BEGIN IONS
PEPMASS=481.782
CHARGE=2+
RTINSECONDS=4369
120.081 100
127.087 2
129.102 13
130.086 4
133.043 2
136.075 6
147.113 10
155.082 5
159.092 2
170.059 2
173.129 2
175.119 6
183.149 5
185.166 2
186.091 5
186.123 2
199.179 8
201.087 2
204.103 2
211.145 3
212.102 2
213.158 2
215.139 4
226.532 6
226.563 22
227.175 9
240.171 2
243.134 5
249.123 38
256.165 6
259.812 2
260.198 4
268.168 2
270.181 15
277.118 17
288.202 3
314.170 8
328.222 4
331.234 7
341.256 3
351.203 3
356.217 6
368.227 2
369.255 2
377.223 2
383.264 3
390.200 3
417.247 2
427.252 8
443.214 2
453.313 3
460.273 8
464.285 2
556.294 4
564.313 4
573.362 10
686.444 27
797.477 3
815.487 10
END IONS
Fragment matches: 147.113 (y1) | 260.198 (y2) | 331.234 (y3) | 460.273 (y4) | 573.362 (y5) | 686.444 (y6) | 815.487 (y7) | 277.118 (b2) | 390.200 (b3) | 129.102 (y1-H2O) | 130.086 (y1-NH3) | 797.477 (y7-H2O) | 249.123 (a2) | 199.179 (int(LI-CO)) | 201.087 (int(EA)) | 215.139 (int(EL-CO)) | 227.175 (int(LI)) | 243.134 (int(EL)) | 314.170 (int(IEA)) | 356.217 (int(ELI)) | 427.252 (int(LIEA)) | 120.081 (Imm-F)
Match: FELIEAIK - 0.99
Theoretical neutral mass: 961.5484 Da; Bonds covered: 7 of 7; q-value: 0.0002; Protein's organism: Fervidobacterium pennivorans; Order not shown by the fragments: none

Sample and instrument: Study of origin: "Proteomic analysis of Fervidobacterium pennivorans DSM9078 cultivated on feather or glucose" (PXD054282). organism=Fervidobacterium pennivorans DSM 9078. Recorded for this sample: strain: DSM 9078; genome: CP003260. The proteins underwent trypsin digestion. Acquired on Orbitrap Exploris 480.